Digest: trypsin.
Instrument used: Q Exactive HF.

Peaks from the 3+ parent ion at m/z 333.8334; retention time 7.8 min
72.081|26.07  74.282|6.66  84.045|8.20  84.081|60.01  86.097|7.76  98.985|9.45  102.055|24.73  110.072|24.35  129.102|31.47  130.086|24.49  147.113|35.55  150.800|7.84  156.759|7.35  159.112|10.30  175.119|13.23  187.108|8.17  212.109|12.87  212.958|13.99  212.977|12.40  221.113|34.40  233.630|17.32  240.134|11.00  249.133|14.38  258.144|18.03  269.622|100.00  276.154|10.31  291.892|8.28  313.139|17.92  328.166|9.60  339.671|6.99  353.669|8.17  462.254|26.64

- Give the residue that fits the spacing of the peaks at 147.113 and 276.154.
  The gap is 129.041, which matches glutamate (E), residue mass 129.043.

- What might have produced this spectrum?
  HREN[Deamidated]SVEK
Estimated confidence: 0.98

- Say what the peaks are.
  V immonium (72.081), E-H2O immonium (84.045), K-NH3 immonium (84.081), E immonium (102.055), H immonium (110.072), y1-H2O (129.102), y1-NH3 (130.086), y1 (147.113), SV-CO internal (159.112), SV internal (187.108), b3^2 (212.109), y2-H2O (258.144), b4^2 (269.622), y2 (276.154), b5^2 (313.139), y6^2 (353.669), y4 (462.254)

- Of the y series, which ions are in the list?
  y1, y2, y4 and y6.